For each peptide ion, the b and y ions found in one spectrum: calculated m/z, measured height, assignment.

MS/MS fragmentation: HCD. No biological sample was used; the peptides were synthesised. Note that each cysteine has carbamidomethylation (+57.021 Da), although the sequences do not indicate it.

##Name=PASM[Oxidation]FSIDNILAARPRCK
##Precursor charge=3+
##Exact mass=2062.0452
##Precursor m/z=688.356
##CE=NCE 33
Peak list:
1) 147.113|284 [y1+]
2) 169.097|814 [b2+]
3) 256.129|430 [b3+]
4) 307.143|49 [y2+]
5) 403.165|190 [b4+]
6) 560.297|212 [y4+]
7) 599.846|688 [y10++]
8) 657.359|347 [y11++]
9) 713.901|317 [y12++]
10) 757.417|989 [y13++]
11) 800.911|57 [b15++]
12) 830.951|999 [y14++]
13) 904.469|97 [y15++]
14) 947.985|393 [y16++]
15) 983.503|288 [y17++]

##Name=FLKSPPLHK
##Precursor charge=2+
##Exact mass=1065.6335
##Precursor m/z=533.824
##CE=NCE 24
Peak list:
1) 147.113|111 [y1+]
2) 261.160|258 [b2+]
3) 284.172|143 [y2+]
4) 296.184|4 [y5++]
5) 339.700|8 [y6++]
6) 389.255|175 [b3+]
7) 397.256|16 [y3+]
8) 403.748|999 [y7++]
9) 460.290|197 [y8++]
10) 460.771|306 [b8++]
11) 476.287|360 [b4+]
12) 494.309|50 [y4+]
13) 573.340|95 [b5+]
14) 591.361|713 [y5+]
15) 678.393|951 [y6+]
16) 783.476|165 [b7+]
17) 806.488|571 [y7+]
18) 919.572|20 [y8+]
19) 920.535|144 [b8+]

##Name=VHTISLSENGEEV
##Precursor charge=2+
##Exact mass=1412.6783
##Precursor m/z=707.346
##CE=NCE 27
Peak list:
1) 118.086|138 [y1+]
2) 237.135|279 [b2+]
3) 247.129|356 [y2+]
4) 338.182|230 [b3+]
5) 376.171|39 [y3+]
6) 433.193|44 [y4+]
7) 451.266|210 [b4+]
8) 491.254|65 [b9++]
9) 519.764|324 [b10++]
10) 538.298|176 [b5+]
11) 547.236|69 [y5+]
12) 584.286|208 [b11++]
13) 648.807|142 [b12++]
14) 651.382|500 [b6+]
15) 676.278|47 [y6+]
16) 738.414|244 [b7+]
17) 763.310|75 [y7+]
18) 867.457|297 [b8+]
19) 876.395|28 [y8+]
20) 981.500|385 [b9+]
21) 1038.521|422 [b10+]
22) 1167.564|999 [b11+]
23) 1296.607|279 [b12+]

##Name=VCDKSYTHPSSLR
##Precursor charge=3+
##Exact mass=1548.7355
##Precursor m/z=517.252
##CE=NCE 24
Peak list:
1) 260.106|205 [b2+]
2) 280.164|702 [y5++]
3) 348.693|93 [y6++]
4) 375.133|72 [b3+]
5) 496.219|583 [b8++]
6) 524.265|161 [y9++]
7) 559.320|999 [y5+]
8) 588.312|254 [y10++]
9) 645.826|911 [y11++]
10) 725.841|345 [y12++]
11) 854.371|94 [b7+]
12) 991.430|149 [b8+]

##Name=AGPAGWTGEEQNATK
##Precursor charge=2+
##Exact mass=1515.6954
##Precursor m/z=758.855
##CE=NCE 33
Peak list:
1) 147.113|184 [y1+]
2) 226.119|782 [b3+]
3) 248.160|97 [y2+]
4) 297.156|233 [b4+]
5) 354.177|278 [b5+]
6) 433.241|139 [y4+]
7) 540.257|141 [b6+]
8) 561.299|125 [y5+]
9) 690.342|120 [y6+]
10) 694.826|482 [y13++]
11) 876.406|669 [y8+]
12) 977.453|999 [y9+]
13) 1163.533|467 [y10+]
14) 1220.554|811 [y11+]
15) 1291.591|184 [y12+]

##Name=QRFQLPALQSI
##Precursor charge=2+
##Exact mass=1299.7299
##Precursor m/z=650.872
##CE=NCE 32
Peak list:
1) 132.102|236 [y1+]
2) 219.134|411 [y2+]
3) 285.167|49 [b2+]
4) 337.193|91 [b5++]
5) 347.193|108 [y3+]
6) 385.719|255 [b6++]
7) 421.238|298 [b7++]
8) 432.235|36 [b3+]
9) 460.277|34 [y4+]
10) 477.780|162 [b8++]
11) 541.809|53 [b9++]
12) 560.294|239 [b4+]
13) 585.325|54 [b10++]
14) 628.366|234 [y6+]
15) 673.378|972 [b5+]
16) 741.451|34 [y7+]
17) 770.431|25 [b6+]
18) 841.468|999 [b7+]
19) 954.552|858 [b8+]
20) 1082.611|338 [b9+]
21) 1169.643|29 [b10+]

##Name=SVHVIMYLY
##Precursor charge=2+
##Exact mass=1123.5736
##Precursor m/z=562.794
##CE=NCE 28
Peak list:
1) 182.081|999 [y1+]
2) 295.165|235 [y2+]
3) 324.167|68 [b3+]
4) 423.235|102 [b4+]
5) 472.257|25 [b8++]
6) 536.319|126 [b5+]
7) 667.360|246 [b6+]
8) 830.423|648 [b7+]
9) 943.507|261 [b8+]